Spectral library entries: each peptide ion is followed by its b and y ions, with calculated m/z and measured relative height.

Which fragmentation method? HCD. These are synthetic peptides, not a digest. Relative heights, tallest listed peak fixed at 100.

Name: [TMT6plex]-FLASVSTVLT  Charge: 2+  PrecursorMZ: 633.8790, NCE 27
120.07 4 y1+
233.15 60 y2+
332.22 4 y3+
377.24 2 b1+
490.32 4 b2+
561.36 16 b3+
648.39 50 b4+
747.46 56 b5+
834.49 30 b6+
935.54 100 b7+
1034.61 100 b8+
1147.69 4 b9+

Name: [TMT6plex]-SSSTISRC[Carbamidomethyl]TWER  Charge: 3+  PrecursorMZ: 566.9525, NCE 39
175.12 100 y1+
304.16 10 y2+
317.20 14 b1+
404.23 18 b2+
474.77 7 b7++
490.24 13 y3+
491.27 43 b3+
554.27 2 y8++
592.31 59 b4+
604.80 3 y9++
605.31 7 b9++
691.83 5 y11++
698.35 6 b10++
705.40 13 b5+
751.32 26 y5+
762.87 10 b11++
792.43 5 b6+

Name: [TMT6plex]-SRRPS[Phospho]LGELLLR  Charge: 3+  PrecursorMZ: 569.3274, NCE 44
175.12 100 y1+
237.16 4 b2++
288.20 8 y2+
315.21 5 b3++
317.20 7 b1+
401.29 8 y3+
514.37 14 y4+
596.81 6 b8++
643.41 3 y5+
700.44 18 y6+
813.52 8 y7+

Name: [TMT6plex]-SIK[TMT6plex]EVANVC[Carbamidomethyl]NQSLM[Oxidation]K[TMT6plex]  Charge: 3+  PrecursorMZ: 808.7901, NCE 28
262.16 1 y2++
317.20 7 b1+
318.70 2 y3++
362.22 1 y4++
376.28 37 y1+
394.28 4 b3++
426.25 4 y5++
430.29 4 b2+
458.80 31 b4++
483.27 4 y6++
508.33 35 b5++
523.31 31 y2+
543.85 38 b6++
563.28 6 y7++
600.87 100 b7++
612.82 3 y8++
636.40 44 y3+
650.41 91 b8++
723.43 42 y4+
730.42 54 b9++
851.49 70 y5+
894.99 29 b12++
916.59 4 b4+
951.53 12 b13++
965.53 13 y6+
998.04 3 y13++
1015.66 5 b5+
1025.05 4 b14++
1086.69 6 b6+
1125.56 16 y7+
1200.74 7 b7+
1224.63 2 y8+
1299.80 5 b8+
1409.71 2 y10+
1459.83 2 b9+

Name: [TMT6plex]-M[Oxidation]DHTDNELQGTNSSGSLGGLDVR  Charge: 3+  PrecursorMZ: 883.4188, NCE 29
175.12 5 y1+
274.19 43 y2+
423.19 14 b5++
480.21 14 b6++
544.73 100 b7++
601.27 67 b8++
616.34 29 y6+
665.30 67 b9++
693.81 24 b10++
729.43 5 y7+
744.34 14 b11++
801.36 24 b12++
816.46 10 y8+
844.87 14 b13++
845.37 14 b5+
873.48 29 y9+
960.51 24 y10+
1047.54 29 y11+
1088.45 14 b7+
1161.59 24 y12+
1201.54 19 b8+
1262.63 10 y13+
1319.66 48 y14+
1329.59 5 b9+
1447.71 19 y15+

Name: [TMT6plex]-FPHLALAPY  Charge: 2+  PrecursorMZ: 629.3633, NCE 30
182.08 2 y1+
279.13 100 y2+
350.17 11 y3+
362.72 25 b4++
377.24 7 b1+
398.24 63 b5++
454.78 22 b6++
474.29 1 b2+
490.30 6 b7++
611.35 13 b3+
724.43 5 b4+
795.47 8 b5+
908.56 7 b6+
979.59 10 b7+

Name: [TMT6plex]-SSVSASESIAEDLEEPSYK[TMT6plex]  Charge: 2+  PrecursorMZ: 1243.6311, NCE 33
317.20 11 b1+
376.28 33 y1+
404.23 15 b2+
503.30 23 b3+
539.34 14 y2+
590.33 19 b4+
626.37 3 y3+
661.37 18 b5+
723.42 100 y4+
748.40 12 b6+
852.47 19 y5+
877.45 18 b7+
964.48 18 b8+
981.51 9 y6+
1077.56 12 b9+
1094.59 16 y7+
1148.60 9 b10+
1209.62 8 y8+
1277.64 7 b11+
1338.66 4 y9+
1392.67 10 b12+
1409.70 8 y10+
1505.75 2 b13+
1522.78 2 y11+
1609.82 2 y12+
1634.80 4 b14+
1763.84 4 b15+

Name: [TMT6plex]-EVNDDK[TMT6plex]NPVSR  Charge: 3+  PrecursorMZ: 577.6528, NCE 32
175.12 41 y1+
359.21 9 b1+
458.27 23 y4+
465.29 91 y6++
522.80 91 y7++
572.32 45 b3+
580.32 41 b6++
637.34 100 b7++
685.87 9 b8++
686.87 27 y10++
687.35 73 b4+
735.40 32 b9++
778.92 64 b10++
802.38 59 b5+

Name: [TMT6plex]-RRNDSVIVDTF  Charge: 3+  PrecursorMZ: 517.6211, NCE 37
166.09 38 y1+
267.13 10 y2+
271.69 3 b2++
328.71 2 b3++
386.22 36 b4++
429.74 14 b5++
479.28 40 b6++
535.82 53 b7++
585.35 19 b8++
642.86 100 b9++
656.42 1 b3+
693.38 5 y6+
771.44 1 b4+
957.54 1 b6+
1070.63 2 b7+

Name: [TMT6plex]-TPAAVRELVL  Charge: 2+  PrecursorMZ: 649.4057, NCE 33
132.10 2 y1+
231.17 7 y2+
331.22 100 b1+
413.26 14 b6++
477.78 12 b7++
484.30 2 y9++
499.31 3 b3+
534.32 18 b8++
570.34 16 b4+
583.86 48 b9++
629.40 3 y5+
669.41 10 b5+
728.47 1 y6+
799.50 3 y7+
870.54 2 y8+
967.59 65 y9+